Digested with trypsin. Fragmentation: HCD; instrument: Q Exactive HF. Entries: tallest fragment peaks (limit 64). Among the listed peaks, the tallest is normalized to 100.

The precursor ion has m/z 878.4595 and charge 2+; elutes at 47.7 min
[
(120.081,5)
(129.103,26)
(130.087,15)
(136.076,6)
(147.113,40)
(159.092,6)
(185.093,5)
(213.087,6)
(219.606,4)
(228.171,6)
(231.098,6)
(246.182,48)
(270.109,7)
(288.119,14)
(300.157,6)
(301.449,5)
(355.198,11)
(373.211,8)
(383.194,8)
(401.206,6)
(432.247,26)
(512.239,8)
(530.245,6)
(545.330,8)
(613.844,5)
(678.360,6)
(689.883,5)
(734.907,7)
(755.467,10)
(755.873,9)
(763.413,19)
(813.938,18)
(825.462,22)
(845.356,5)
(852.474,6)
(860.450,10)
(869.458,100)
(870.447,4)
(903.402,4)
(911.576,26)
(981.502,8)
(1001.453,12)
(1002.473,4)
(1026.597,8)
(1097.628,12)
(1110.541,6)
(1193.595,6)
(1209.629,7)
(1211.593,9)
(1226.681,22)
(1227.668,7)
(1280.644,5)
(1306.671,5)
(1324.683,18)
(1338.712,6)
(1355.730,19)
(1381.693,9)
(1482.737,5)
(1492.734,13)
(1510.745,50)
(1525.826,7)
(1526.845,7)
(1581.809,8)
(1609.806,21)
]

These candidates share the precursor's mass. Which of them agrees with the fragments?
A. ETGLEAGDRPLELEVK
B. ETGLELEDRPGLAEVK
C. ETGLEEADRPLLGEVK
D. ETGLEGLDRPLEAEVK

C, that is, ETGLEEADRPLLGEVK.

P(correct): 0.99
Fragment matches:
ion	m/z
y1-H2O	129.103
y1-NH3	130.087
y1	147.113
b2-H2O	213.087
y2-H2O	228.171
b2	231.098
y2	246.182
b3-H2O	270.109
b3	288.119
int GLE	300.157
a4	373.211
b4-H2O	383.194
b4	401.206
y4	432.247
b5-H2O	512.239
b5	530.245
y5	545.330
y11²⁺	613.844
y12²⁺	678.360
y13²⁺	734.907
y7	755.467
b14²⁺	755.873
y14²⁺	763.413
y15²⁺	813.938
b8	845.356
prec-H2O²⁺	869.458
y8	911.576
b9	1001.453
y9	1026.597
y10	1097.628
b11-H2O	1193.595
b11	1211.593
y11	1226.681
b12-H2O	1306.671
b12	1324.683
y12-NH3	1338.712
y12	1355.730
b13	1381.693
a14	1482.737
b14-H2O	1492.734
b14	1510.745
y14	1525.826
a15	1581.809
b15	1609.806